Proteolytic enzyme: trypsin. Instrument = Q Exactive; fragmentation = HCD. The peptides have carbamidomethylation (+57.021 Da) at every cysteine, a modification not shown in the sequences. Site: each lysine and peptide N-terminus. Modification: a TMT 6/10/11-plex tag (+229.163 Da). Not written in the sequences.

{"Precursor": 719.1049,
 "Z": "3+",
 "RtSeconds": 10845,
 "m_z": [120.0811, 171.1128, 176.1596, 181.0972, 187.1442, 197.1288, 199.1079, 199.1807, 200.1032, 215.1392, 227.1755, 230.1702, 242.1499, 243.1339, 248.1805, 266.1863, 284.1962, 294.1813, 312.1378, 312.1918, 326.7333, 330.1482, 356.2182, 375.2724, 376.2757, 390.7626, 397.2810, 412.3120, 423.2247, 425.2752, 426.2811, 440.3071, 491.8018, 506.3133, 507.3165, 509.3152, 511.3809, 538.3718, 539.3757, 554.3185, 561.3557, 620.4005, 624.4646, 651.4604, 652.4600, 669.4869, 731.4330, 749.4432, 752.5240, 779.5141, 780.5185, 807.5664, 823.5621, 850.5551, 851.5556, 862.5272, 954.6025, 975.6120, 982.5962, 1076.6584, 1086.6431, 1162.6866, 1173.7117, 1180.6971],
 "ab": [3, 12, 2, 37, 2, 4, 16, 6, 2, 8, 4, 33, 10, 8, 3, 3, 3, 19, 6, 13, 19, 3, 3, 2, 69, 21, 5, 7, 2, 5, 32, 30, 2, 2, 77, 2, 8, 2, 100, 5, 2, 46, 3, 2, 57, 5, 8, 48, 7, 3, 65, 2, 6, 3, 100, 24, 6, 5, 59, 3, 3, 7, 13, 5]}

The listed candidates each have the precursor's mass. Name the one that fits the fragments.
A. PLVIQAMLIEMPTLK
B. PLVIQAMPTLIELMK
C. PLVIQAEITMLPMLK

It is B, PLVIQAMPTLIELMK.

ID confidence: 99%
Explained peaks: int PT-CO (171.1128), int PT-H2O (181.0972), int TL-CO (187.1442), int TL-H2O (197.1288), int PT (199.1079), int LI-CO (199.1807), int QA (200.1032), int TL (215.1392), int LI (227.1755), tag ion (230.1702), int IQ (242.1499), int IE (243.1339), int PTL-H2O (294.1813), int MPT-H2O (312.1378), int PTL (312.1918), int MPT (330.1482), int LIE (356.2182), y1+ (376.2757), a2+ (412.3120), int PTLI (425.2752), b2+ (440.3071), y2+ (507.3165), a3+ (511.3809), b3+ (539.3757), int PTLIE (554.3185), y3+ (620.4005), a4+ (624.4646), b4+ (652.4600), y4-H2O+ (731.4330), y4+ (749.4432), a5+ (752.5240), b5+ (780.5185), a6+ (823.5621), b6+ (851.5556), y5+ (862.5272), a7+ (954.6025), y6+ (975.6120), b7+ (982.5962), y7+ (1076.6584), b9-H2O+ (1162.6866), y8+ (1173.7117), b9+ (1180.6971)